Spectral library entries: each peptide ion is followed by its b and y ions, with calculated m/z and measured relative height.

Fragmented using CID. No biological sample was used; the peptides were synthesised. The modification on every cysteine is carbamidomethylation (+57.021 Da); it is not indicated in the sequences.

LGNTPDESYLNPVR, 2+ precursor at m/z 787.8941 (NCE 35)
285.156   1 (b3)
371.240   23 (y3)
386.203   12 (b4)
485.283   17 (y4)
595.296   10 (y10^2)
598.283   12 (b6)
645.820   6 (y11^2)
702.841   2 (y12^2)
727.326   2 (b7)
731.352   3 (y13^2)
761.430   11 (y6)
848.462   14 (y7)
977.421   10 (b9)
1090.505   5 (b10)
1092.532   5 (y9)
1189.585   100 (y10)
1204.548   13 (b11)
1290.632   6 (y11)
1400.669   3 (b13)

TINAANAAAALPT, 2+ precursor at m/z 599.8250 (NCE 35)
215.139   2 (b2)
217.118   65 (y2)
329.182   1 (b3)
330.202   22 (y3)
400.219   3 (b4)
401.239   8 (y4)
471.256   4 (b5)
472.277   14 (y5)
543.314   26 (y6)
585.299   9 (b6)
614.351   7 (y7)
656.336   9 (b7)
727.373   14 (b8)
728.394   10 (y8)
798.410   12 (b9)
799.431   8 (y9)
869.448   34 (b10)
870.468   17 (y10)
982.532   100 (b11)
984.511   7 (y11)

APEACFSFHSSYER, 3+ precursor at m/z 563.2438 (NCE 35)
169.097   2 (b2)
298.140   7 (b3)
389.678   7 (y6^2)
463.212   2 (y7^2)
506.728   17 (y8^2)
524.221   10 (b9^2)
554.257   10 (y4)
580.262   17 (y9^2)
641.289   17 (y5)
660.277   29 (y10^2)
695.796   62 (y11^2)
757.306   5 (b13^2)
760.317   100 (y12^2)
778.348   5 (y6)
808.844   17 (y13^2)

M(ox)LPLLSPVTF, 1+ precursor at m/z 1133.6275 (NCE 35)
358.180   2 (b3)
463.255   22 (y4)
471.264   10 (b4)
550.287   23 (y5)
584.348   24 (b5)
663.371   10 (y6)
671.380   65 (b6)
768.432   3 (b7)
867.501   25 (b8)
873.508   100 (y8)
968.549   43 (b9)
986.592   1 (y9)

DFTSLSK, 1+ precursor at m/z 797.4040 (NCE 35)
234.145   6 (y2)
263.103   14 (b2)
347.229   17 (y3)
364.150   9 (b3)
434.261   29 (y4)
451.182   7 (b4)
535.309   31 (y5)
564.266   16 (b5)
651.298   27 (b6)
682.377   100 (y6)

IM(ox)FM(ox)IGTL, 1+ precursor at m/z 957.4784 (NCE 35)
403.255   4 (y4)
408.195   14 (b3)
550.291   11 (y5)
555.231   65 (b4)
668.315   100 (b5)
697.359   57 (y6)
725.336   46 (b6)
826.384   94 (b7)
844.394   5 (y7)

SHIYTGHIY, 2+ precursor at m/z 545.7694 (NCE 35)
182.081   2 (y1)
225.098   43 (b2)
295.165   10 (y2)
338.182   38 (b3)
398.690   100 (b7^2)
432.224   3 (y3)
455.233   78 (b8^2)
489.246   5 (y4)
501.246   5 (b4)
502.253   9 (y8^2)
590.293   9 (y5)
602.293   2 (b5)
659.315   6 (b6)
753.357   48 (y6)
796.374   35 (b7)
866.441   52 (y7)
909.458   2 (b8)

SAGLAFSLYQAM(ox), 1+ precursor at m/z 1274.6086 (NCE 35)
400.219   2 (b5)
528.212   15 (y4)
547.287   4 (b6)
634.320   3 (b7)
641.296   7 (y5)
728.328   14 (y6)
747.404   12 (b8)
875.397   23 (y7)
910.467   35 (b9)
946.434   15 (y8)
1038.526   46 (b10)
1109.563   100 (b11)
1116.539   22 (y10)

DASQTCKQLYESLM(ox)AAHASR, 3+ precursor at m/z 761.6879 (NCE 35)
235.627   7 (y4^2)
262.151   15 (y2)
274.103   4 (b3)
333.188   33 (y3)
380.182   15 (y7^2)
402.162   4 (b4)
436.724   15 (y8^2)
460.201   11 (b8^2)
470.247   85 (y4)
480.240   33 (y9^2)
503.210   15 (b5)
516.743   15 (b9^2)
541.284   78 (y5)
544.761   19 (y10^2)
598.274   22 (b10^2)
612.321   100 (y6)
626.293   30 (y11^2)
663.240   26 (b6)
682.835   19 (y12^2)
706.312   26 (b12^2)
746.864   52 (y13^2)
791.335   11 (b7)
810.912   26 (y14^2)
836.371   19 (b14^2)
871.890   15 (b15^2)
872.441   33 (y8)
890.927   52 (y15^2)
907.408   11 (b16^2)
919.394   30 (b8)
941.451   100 (y16^2)
959.473   52 (y9)
975.938   48 (b17^2)
1005.480   22 (y17^2)
1011.456   41 (b18^2)
1032.478   52 (b9)
1048.996   7 (y18^2)
1054.972   26 (b19^2)
1084.515   4 (y19^2)
1088.515   33 (y10)
1195.541   19 (b10)
1251.579   11 (y11)
1324.584   15 (b11)
1411.616   7 (b12)

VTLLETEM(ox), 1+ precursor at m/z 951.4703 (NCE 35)
295.096   2 (y2)
314.207   1 (b3)
396.144   18 (y3)
427.292   6 (b4)
525.186   19 (y4)
556.334   29 (b5)
638.270   26 (y5)
657.382   47 (b6)
751.354   27 (y6)
786.424   100 (b7)
852.402   2 (y7)